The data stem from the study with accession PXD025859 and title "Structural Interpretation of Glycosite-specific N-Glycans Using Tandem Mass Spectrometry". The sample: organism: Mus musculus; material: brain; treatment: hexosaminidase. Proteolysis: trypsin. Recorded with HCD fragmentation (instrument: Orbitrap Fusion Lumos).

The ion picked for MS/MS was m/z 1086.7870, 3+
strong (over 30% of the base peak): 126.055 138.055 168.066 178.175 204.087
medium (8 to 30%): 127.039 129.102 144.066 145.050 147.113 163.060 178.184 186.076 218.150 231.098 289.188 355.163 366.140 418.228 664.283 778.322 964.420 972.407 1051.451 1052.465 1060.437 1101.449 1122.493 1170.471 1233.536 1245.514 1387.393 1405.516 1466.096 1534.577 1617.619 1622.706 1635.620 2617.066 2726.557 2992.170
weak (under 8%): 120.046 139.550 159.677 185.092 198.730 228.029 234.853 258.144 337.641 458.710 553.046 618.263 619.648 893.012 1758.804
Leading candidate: TETSSNHSQESGC[Carbamidomethyl]ETPSSTQASSVNGTDDEK isolated at M+1 - good, 90%
Mods: carbamidomethylation on C13; Intensity explained: 27%; Cleavages seen: 13 of 30; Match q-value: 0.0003; Observed mass: 3257.339 Da (M+1 peak); Residues the ladder does not order: T1-E2, T3-Q9, S11-G12, P16-Q20, S23-V24, G26-E30
Peak identities: 147.113 -> y1 | 664.283 -> y6 | 778.322 -> y7 | 964.420 -> y9 | 1051.451 -> y10 | 1122.493 -> y11 | 1622.706 -> y16 | 231.098 -> b2 | 972.407 -> b9 | 1101.449 -> b10 | 1245.514 -> b12 | 1405.516 -> b13 | 1534.577 -> b14 | 1635.620 -> b15 | 129.102 -> y1-H2O | 258.144 -> y2-H2O | 1233.536 -> y12-NH3 | 1170.471 -> b11-H2O | 1617.619 -> b15-H2O